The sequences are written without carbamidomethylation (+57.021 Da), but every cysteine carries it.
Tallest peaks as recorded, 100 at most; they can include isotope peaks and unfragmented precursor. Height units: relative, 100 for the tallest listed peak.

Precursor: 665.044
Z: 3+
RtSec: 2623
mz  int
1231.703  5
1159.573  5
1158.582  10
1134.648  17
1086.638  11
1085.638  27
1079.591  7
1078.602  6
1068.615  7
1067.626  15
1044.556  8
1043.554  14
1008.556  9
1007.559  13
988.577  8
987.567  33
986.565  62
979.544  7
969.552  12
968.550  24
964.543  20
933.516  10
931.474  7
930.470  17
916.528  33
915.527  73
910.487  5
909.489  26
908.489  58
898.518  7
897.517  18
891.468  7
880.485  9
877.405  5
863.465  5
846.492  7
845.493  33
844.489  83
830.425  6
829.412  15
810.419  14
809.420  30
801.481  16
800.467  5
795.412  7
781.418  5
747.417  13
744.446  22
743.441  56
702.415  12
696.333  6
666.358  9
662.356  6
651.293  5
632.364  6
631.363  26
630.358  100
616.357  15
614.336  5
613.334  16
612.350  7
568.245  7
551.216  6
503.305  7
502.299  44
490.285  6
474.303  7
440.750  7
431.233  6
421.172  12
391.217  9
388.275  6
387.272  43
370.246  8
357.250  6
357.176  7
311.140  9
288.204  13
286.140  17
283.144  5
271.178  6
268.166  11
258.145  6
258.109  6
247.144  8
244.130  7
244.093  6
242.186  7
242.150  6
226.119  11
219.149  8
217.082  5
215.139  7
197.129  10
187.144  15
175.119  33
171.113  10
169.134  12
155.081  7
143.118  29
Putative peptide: LKQEYFVVAATLQDVIR [99%]
Formula: C92H149N23O26 | Share of listed intensity explained: 77% | Bond coverage: 14 of 16 | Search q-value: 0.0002
Peaks accounted for: int(VA-CO) 143.12, int(VA) 171.11, y1+ 175.12, int(TL-CO) 187.14, int(TL-H2O) 197.13, int(TL) 215.14, int(FV-CO) 219.15, int(AAT-H2O) 226.12, int(LQ) 242.15, b2+ 242.19, int(QD) 244.09, int(AAT) 244.13, int(FV) 247.14, int(QE) 258.11, y2-NH3+ 271.18, int(YF-CO) 283.14, y2+ 288.20, int(YF) 311.14, int(LQD) 357.18, b3+ 370.25, y3+ 387.27, y3+ iso1 388.28, int(QEY) 421.17, y4+ 502.30, y4+ iso1 503.31, int(QEYF) 568.25, y5-H2O+ 612.35, y5-NH3+ 613.33, y5-NH3+ iso1 614.34, y5+ 630.36, y5+ iso1 631.36, y5+ iso2 632.36, b5+ 662.36, y6+ 743.44, y6+ iso1 744.45, b14-NH3++ 795.41, b6+ 809.42, b6+ iso1 810.42, y7+ 844.49, y7+ iso1 845.49, y7+ iso2 846.49, b7-NH3+ 891.47, y8-H2O+ 897.52, y8-H2O+ iso1 898.52, b7+ 908.49, b7+ iso1 909.49, b7+ iso2 910.49, y8+ 915.53, y8+ iso1 916.53, y9-H2O+ 968.55, y9-H2O+ iso1 969.55, y9+ 986.57, y9+ iso1 987.57, y9+ iso2 988.58, b8+ 1007.56, b8+ iso1 1008.56, y10-H2O+ 1067.63, y10-NH3+ 1068.62, b9+ 1078.60, y10+ 1085.64, y10+ iso1 1086.64

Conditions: The sample originates from Sus scrofa domesticus. Sample details: material: decellularized heart extracellular matrix hydrogel. Proteolytic enzyme: trypsin. The instrument in this experiment was Q Exactive HF; ions were fragmented by HCD.